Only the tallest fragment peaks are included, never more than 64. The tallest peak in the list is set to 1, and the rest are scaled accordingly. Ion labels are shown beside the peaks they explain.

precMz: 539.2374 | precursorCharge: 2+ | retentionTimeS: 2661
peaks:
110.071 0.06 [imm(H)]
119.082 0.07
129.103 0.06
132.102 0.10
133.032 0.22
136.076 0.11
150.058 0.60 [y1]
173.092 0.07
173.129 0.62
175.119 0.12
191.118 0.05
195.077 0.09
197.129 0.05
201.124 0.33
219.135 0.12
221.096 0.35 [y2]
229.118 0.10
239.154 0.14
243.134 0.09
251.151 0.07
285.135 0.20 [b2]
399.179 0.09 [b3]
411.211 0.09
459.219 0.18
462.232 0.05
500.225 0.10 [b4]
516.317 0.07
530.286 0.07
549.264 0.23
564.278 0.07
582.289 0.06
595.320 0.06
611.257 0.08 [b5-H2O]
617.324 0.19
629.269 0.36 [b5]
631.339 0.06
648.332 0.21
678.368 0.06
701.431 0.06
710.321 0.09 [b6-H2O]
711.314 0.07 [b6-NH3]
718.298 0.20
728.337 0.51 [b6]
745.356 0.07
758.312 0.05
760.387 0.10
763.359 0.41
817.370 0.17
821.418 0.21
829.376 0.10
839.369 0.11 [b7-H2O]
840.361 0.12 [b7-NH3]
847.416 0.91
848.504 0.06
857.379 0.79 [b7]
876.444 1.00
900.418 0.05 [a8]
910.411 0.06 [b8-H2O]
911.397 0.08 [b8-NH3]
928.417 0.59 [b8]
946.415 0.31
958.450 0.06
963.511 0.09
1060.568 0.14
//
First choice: FHNTEVEAM
Estimated confidence: confident, 99%
Elemental formula: C46H68N12O16S | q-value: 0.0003 | Observed mass: 1076.460 Da

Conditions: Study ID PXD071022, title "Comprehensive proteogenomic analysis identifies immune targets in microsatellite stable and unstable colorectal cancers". Material from Homo sapiens was analysed. The sample: material: primary tumor tissue (colon); clinical group: colorectal adenocarcinoma; extract: HLA class I peptides (W6/32 immunoprecipitation). Note that the peptides were measured with no protease digestion. Measurements were performed with Orbitrap Ascend as the instrument.